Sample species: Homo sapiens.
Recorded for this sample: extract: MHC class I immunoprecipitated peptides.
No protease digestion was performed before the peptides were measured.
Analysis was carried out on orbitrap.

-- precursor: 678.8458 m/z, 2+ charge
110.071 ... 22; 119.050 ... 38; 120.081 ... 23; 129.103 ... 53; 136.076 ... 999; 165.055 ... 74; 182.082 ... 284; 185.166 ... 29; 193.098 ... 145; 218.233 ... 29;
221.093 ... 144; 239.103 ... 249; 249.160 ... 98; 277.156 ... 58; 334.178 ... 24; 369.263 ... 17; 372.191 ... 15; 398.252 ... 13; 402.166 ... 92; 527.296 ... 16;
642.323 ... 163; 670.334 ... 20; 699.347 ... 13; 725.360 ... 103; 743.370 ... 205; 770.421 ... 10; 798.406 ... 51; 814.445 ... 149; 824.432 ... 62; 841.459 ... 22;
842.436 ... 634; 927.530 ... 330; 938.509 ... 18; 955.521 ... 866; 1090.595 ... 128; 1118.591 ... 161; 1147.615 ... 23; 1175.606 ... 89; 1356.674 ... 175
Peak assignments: y1 = 182.08, y2 = 239.10, y3 = 402.17, b3 = 398.25, b4 = 527.30, b5 = 642.32, b6 = 743.37, b6^2 = 372.19, b7 = 842.44, b8 = 955.52, b9 = 1118.59, b10 = 1175.61, y2-H2O = 221.09, b6-H2O = 725.36, b7-H2O = 824.43, b8-NH3 = 938.51, a7 = 814.45, a8 = 927.53, a9 = 1090.60, a10 = 1147.62, prec-NH3^2 = 670.33, prec = 1356.67, LY-CO internal = 249.16, LY internal = 277.16, LYG internal = 334.18, immonium Y = 136.08
Possible sequences:
- RQIEDTVLYGY [99%]
Modifications: none | Elemental formula: C61H93N15O20 | Theoretical neutral mass: 1355.6721 Da | Mass error: +3.6 ppm | Cleavages seen: 8 of 10 | From protein: Lysosomal cobalamin transport escort protein LMBD1 (LMBRD1, Q9NUN5) | Protein's organism: Homo sapiens | Observed mass: 1355.677 Da | Stretches of unproven order: R1-I3